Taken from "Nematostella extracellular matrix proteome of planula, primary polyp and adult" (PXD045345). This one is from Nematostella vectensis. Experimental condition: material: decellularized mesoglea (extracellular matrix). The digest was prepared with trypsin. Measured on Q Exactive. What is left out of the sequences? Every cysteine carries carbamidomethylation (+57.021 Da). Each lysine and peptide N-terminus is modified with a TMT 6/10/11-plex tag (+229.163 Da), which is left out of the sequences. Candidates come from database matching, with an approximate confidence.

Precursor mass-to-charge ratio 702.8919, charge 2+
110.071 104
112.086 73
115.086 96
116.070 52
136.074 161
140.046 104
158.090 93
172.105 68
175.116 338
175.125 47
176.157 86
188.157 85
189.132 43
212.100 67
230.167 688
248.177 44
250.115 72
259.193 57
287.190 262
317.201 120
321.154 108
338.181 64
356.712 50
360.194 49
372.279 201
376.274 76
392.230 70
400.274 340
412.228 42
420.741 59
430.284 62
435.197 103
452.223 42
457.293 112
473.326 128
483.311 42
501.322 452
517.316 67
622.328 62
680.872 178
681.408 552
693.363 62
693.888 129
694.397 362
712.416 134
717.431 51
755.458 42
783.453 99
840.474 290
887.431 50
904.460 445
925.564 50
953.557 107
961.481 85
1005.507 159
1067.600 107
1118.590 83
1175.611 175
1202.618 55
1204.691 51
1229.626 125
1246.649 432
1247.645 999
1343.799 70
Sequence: GLTPNAGLNYR [99%]
Modifications: only the fixed ones
Formula: C59[13C]4H102N17[15N]O18
Theoretical neutral mass: 1403.7724 Da
Intensity explained: 52%
Backbone bonds with an ion: 9 of 10
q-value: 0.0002
Fragment matches:
110.071 104 unassigned
112.086 73 immonium R-NH3
115.086 96 unassigned
116.070 52 unassigned
136.074 161 immonium Y
140.046 104 unassigned
158.090 93 y1-NH3
172.105 68 unassigned
175.116 338 y1
175.125 47 unassigned
176.157 86 unassigned
188.157 85 unassigned
189.132 43 unassigned
212.100 67 int(PN)
230.167 688 tag ion
248.177 44 unassigned
250.115 72 unassigned
259.193 57 a1
287.190 262 b1
317.201 120 unassigned
321.154 108 y2-NH3
338.181 64 y2
356.712 50 unassigned
360.194 49 unassigned
372.279 201 a2
376.274 76 unassigned
392.230 70 unassigned
400.274 340 b2
412.228 42 unassigned
420.741 59 unassigned
430.284 62 unassigned
435.197 103 y3-NH3
452.223 42 y3
457.293 112 unassigned
473.326 128 a3
483.311 42 b3-H2O
501.322 452 b3
517.316 67 unassigned
622.328 62 y5
680.872 178 unassigned
681.408 552 unassigned
693.363 62 y6
693.888 129 parent-H2O^2
694.397 362 unassigned
712.416 134 b5
717.431 51 unassigned
755.458 42 a6
783.453 99 b6
840.474 290 b7
887.431 50 y8-NH3
904.460 445 y8
925.564 50 a8
953.557 107 b8
961.481 85 unassigned
1005.507 159 y9
1067.600 107 b9
1118.590 83 y10
1175.611 175 unassigned
1202.618 55 unassigned
1204.691 51 unassigned
1229.626 125 unassigned
1246.649 432 unassigned
1247.645 999 unassigned
1343.799 70 unassigned